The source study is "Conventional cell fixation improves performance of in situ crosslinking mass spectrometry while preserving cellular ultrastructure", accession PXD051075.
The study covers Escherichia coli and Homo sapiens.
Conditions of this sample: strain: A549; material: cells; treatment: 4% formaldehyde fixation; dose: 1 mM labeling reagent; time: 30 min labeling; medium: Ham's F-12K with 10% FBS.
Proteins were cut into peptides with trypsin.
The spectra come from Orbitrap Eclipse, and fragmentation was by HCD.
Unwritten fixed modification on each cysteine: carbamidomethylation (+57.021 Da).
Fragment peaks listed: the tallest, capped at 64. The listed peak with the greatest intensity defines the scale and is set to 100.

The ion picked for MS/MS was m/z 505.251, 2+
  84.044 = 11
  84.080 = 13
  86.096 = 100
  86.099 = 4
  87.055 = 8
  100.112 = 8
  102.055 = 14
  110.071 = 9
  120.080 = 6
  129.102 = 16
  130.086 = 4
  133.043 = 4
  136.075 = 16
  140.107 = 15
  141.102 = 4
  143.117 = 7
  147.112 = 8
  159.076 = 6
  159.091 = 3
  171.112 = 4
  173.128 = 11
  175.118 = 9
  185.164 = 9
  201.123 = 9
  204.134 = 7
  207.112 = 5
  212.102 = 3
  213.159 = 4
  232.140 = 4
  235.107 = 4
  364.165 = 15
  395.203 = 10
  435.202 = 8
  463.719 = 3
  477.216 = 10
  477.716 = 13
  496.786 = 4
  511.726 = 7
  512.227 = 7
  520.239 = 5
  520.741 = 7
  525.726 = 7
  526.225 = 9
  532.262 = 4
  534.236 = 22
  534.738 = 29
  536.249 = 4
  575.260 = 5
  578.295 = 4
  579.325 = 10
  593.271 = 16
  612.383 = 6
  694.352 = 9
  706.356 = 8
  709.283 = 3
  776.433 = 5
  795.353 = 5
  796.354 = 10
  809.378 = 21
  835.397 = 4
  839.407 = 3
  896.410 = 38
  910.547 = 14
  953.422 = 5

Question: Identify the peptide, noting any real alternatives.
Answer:
  ISDDK(prop)YGR (prob. 90%)

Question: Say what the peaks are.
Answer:
m/z 86.096: imm. L/I
m/z 136.075: imm. Y
m/z 173.128: a2
m/z 175.118: y1
m/z 201.123: b2
m/z 232.140: y2
m/z 395.203: y3
m/z 520.239: int(DK(prop)YG)
m/z 579.325: y4
m/z 694.352: y5
m/z 809.378: y6
m/z 896.410: y7